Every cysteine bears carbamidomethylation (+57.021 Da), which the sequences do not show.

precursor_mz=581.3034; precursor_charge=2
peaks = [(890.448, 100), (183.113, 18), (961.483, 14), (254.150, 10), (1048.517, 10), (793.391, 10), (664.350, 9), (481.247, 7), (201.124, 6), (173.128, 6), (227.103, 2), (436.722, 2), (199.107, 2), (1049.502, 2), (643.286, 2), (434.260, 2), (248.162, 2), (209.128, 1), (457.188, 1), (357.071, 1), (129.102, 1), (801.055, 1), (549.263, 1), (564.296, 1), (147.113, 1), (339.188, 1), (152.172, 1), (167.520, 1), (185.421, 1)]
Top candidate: LSAPETESVTK, probability 0.99
PTMs: none | Matched intensity: 93% | Cleavages seen: 8 of 10 | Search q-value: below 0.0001 | Protein: Chromatin assembly factor 1 subunit A-like (LOC113503548, A0A7E5WM03) | Protein positions: 46-56 | Taxon: Trichoplusia ni | Order not shown by the fragments: T6-E7, S8-V9
Ion assignments: y1-H2O at 129.102, y1 at 147.113, a2 at 173.128, b2-H2O at 183.113, int(PE-CO) at 199.107, b2 at 201.124, int(PE) at 227.103, y2 at 248.162, b3-H2O at 254.150, y4 at 434.260, y8-H2O²⁺ at 436.722, y9²⁺ at 481.247, y6 at 664.350, y7 at 793.391, y8 at 890.448, y9 at 961.483, y10 at 1048.517

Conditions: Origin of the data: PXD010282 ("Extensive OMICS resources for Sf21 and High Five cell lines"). Species listed for the study: Spodoptera frugiperda and Trichoplusia ni. Recorded for this sample: strain: High Five; material: cells; extract: tryptic peptides, high pH reversed-phase prefractionated; method: MaxQuant Andromeda peak list, HCD FTMS. The protease used was trypsin. Fragment m/z values are singly charged equivalents where a charge could be assigned, and as recorded otherwise.